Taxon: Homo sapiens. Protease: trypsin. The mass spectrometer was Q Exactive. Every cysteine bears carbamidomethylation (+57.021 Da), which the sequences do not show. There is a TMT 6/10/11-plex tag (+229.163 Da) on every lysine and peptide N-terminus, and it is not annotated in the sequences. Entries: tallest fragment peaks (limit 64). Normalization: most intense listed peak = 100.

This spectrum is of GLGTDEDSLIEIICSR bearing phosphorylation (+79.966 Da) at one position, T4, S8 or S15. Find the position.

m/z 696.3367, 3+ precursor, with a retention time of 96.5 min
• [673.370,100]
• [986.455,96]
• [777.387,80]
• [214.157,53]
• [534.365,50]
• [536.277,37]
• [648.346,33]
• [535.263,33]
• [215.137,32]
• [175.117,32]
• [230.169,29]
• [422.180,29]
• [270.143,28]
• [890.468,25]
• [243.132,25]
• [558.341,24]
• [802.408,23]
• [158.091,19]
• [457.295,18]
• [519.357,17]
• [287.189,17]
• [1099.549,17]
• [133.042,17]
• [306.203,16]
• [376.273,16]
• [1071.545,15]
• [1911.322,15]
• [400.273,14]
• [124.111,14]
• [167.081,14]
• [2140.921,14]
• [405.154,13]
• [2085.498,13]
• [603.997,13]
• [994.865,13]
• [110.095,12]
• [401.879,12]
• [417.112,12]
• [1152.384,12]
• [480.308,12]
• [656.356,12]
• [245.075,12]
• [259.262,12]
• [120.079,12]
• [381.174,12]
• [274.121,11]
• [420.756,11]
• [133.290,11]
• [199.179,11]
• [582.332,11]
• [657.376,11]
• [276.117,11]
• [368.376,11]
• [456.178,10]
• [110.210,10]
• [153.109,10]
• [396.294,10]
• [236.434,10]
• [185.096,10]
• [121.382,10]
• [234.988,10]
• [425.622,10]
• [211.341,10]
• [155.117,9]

The answer is S8, corresponding to GLGTDEDS[+79.9663]LIEIICSR. The fragment evidence, b4 at 558.341, b5 at 673.370 and b6 at 802.408, agrees with S8 but not with T4. Agreement with y4 at 535.263, y5 at 648.346 and y6 at 777.387 is found for S8 but not for S15.

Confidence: confident
Assigned peaks: C(cam) immonium at 133.04, y1-17 at 158.09, y1 at 175.12, internal IE-28 at 215.14, cleaved tag at 230.17, internal IE at 243.13, internal DE at 245.08, internal IC at 274.12, b1 at 287.19, b2 at 400.27, y3-17 at 405.15, y3 at 422.18, b3 at 457.30, y4 at 535.26, b4 at 558.34, y5 at 648.35, b5 at 673.37, y6 at 777.39, b6 at 802.41, y7 at 890.47, b8-98 at 986.46, b9-98 at 1099.55